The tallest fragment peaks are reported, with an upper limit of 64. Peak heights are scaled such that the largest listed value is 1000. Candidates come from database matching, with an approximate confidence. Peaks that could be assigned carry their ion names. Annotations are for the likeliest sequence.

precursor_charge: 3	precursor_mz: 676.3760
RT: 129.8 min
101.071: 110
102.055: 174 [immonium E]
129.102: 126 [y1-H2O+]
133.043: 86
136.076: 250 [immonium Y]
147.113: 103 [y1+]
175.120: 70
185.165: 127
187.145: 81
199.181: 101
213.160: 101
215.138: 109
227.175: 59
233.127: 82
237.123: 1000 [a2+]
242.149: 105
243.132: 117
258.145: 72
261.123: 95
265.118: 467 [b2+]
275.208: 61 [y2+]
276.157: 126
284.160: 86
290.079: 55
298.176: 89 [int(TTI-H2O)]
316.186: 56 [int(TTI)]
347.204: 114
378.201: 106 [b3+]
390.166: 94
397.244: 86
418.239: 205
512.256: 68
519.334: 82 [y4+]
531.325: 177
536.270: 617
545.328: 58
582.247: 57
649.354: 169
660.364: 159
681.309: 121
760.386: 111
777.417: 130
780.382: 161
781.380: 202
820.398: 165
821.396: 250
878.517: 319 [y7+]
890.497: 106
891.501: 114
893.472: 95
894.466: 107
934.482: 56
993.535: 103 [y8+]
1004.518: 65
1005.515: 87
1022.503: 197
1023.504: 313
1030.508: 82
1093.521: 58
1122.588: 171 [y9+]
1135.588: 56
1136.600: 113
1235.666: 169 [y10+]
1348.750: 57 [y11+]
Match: TYIVTTILEDPYVMLKK (prob. 99%)
Mods: none
Calculated mass: 2026.1061 Da
Intensity explained: 36%
Bonds covered: 10 of 16
Probable second peptide in the scan: NMGAHAVVLELLQIPYEK/3 at m/z 675.70, with y2+ 276.157, y4+ 536.270, b6+ 582.247, y5+ 649.354, b7+ 681.309, y6+ 777.417, b8+ 780.382, y7+ 890.497, b9+ 893.472, b10+ 1022.503, b11+ 1135.588

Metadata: The study's record names Mus musculus and Rattus norvegicus. Recorded for this sample: material: brain membrane fraction; treatment: none (input membranes); method: Q Exactive HF-X, HCD top25. The proteins had been digested by trypsin. MS2 fragmentation method: HCD.